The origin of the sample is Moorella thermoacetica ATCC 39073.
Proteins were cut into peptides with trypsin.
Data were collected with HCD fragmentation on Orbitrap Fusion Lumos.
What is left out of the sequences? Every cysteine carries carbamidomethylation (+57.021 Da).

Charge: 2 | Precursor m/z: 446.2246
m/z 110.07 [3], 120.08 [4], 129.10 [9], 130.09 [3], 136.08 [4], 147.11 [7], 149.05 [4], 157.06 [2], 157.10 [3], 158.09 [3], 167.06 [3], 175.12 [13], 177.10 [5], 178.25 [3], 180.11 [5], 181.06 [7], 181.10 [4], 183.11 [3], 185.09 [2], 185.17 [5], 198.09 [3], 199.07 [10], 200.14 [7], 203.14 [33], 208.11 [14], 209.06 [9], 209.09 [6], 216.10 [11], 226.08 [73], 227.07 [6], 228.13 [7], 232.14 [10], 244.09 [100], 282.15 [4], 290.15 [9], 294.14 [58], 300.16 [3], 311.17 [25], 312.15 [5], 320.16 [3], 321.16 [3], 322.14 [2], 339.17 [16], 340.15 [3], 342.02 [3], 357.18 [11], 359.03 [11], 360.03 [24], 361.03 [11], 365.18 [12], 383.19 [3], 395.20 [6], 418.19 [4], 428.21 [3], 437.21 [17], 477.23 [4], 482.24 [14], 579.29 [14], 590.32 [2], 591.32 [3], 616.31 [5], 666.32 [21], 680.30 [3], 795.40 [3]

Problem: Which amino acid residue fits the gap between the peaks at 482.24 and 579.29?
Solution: Difference 97.05, in line with proline (P) (residue mass 97.05).

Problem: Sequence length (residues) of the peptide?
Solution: 8 amino acid residues.

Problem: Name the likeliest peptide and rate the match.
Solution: QPSPSGYR (highly likely)

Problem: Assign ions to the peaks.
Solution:
mz,ion
136.08,immonium Y
158.09,y_1-NH3
175.12,y_1
208.11,b_2-H2O
209.09,b_2-NH3
290.15,y_5++
321.16,y_2-NH3
395.20,y_3
437.21,prec-H2O++
482.24,y_4
579.29,y_5
666.32,y_6

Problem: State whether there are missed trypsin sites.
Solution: The peptide contains none.

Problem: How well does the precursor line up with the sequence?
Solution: The computed m/z is 446.2196; the error is therefore +11.2 ppm.

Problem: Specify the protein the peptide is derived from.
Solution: Putative restriction endonuclease domain-containing protein (Moth_0763, Q2RKF8), residues 152 to 159.